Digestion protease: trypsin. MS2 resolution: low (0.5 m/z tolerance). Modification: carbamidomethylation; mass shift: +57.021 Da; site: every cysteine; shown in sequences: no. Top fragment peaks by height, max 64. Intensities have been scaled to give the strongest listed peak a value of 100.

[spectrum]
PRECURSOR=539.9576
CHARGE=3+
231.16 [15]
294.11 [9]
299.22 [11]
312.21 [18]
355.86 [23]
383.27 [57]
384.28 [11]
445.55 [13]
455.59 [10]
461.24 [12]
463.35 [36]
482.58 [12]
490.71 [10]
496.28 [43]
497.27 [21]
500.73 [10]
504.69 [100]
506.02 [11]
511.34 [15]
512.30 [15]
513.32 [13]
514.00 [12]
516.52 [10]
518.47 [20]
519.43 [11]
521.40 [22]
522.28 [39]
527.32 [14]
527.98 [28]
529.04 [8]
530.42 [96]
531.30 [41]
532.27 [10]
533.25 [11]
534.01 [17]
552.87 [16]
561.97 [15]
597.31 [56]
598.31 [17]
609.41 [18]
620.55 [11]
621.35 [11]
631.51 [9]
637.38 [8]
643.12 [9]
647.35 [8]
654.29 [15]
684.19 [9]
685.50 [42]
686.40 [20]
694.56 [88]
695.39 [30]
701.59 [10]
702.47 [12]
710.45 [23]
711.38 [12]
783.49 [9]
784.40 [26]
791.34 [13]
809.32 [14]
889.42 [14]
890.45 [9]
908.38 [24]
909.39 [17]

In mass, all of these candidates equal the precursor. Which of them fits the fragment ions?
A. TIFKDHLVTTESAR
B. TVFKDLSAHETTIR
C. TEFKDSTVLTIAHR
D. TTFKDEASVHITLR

C, which is TEFKDSTVLTIAHR. Matched b and y ions per candidate: 6 for A, 4 for B, 18 for C and 2 for D.

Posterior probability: 99%
Ion assignments: 231.16 -> b2+, 312.21 -> y2+, 355.86 -> y6++, 383.27 -> y3+, 384.28 -> y3+ M+1, 463.35 -> y12+++, 496.28 -> y4+, 511.34 -> b9++, 561.97 -> b10++, 597.31 -> y5+, 598.31 -> y5+ M+1, 685.50 -> y12-H2O++, 694.56 -> y12++, 710.45 -> y6+, 711.38 -> y6+ M+1, 809.32 -> b7+, 908.38 -> b8+, 909.39 -> b8+ M+1